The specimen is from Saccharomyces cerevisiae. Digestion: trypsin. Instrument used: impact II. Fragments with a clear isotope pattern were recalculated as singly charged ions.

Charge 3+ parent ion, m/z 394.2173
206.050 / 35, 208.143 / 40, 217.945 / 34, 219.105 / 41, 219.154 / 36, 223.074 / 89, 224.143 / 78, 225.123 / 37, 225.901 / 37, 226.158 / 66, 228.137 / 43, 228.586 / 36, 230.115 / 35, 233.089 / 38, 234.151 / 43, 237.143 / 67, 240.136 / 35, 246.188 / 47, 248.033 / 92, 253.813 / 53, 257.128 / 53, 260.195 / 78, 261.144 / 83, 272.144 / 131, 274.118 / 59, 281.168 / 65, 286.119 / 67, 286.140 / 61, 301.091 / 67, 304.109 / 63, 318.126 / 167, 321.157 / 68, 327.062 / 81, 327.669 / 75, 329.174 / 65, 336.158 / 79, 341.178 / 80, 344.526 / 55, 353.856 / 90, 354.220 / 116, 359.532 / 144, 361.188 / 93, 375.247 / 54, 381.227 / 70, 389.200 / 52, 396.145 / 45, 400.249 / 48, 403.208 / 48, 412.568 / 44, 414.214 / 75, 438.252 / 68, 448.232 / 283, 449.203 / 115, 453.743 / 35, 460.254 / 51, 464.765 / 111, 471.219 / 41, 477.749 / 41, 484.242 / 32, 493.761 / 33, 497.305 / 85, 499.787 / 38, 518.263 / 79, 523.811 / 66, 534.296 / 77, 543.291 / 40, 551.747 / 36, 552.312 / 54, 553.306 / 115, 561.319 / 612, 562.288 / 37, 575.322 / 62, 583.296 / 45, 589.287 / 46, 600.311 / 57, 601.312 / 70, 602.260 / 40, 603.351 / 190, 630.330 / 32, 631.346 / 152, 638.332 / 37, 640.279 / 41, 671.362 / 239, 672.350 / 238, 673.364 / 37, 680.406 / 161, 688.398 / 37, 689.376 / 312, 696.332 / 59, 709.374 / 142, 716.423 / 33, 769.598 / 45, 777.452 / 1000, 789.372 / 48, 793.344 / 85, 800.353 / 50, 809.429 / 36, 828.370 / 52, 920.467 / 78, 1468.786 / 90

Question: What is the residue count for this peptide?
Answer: 10 residues in total.

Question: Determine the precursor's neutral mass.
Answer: 1179.630 Da, which is the difference m/z − 1.00728 multiplied by 3.

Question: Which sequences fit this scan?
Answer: NAAFPKEYIK
P(correct): 95%

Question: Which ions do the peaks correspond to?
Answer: 777.452 y6, 680.406 y5, 260.195 y2, 534.296 y4-H2O, 552.312 y4, 257.128 b3

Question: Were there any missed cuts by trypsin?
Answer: Missed cleavages: 1; C-terminal to K6.

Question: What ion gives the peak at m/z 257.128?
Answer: For m/z 257.128, the assignment is b3: the first 3 residues (NAA), charge 1+.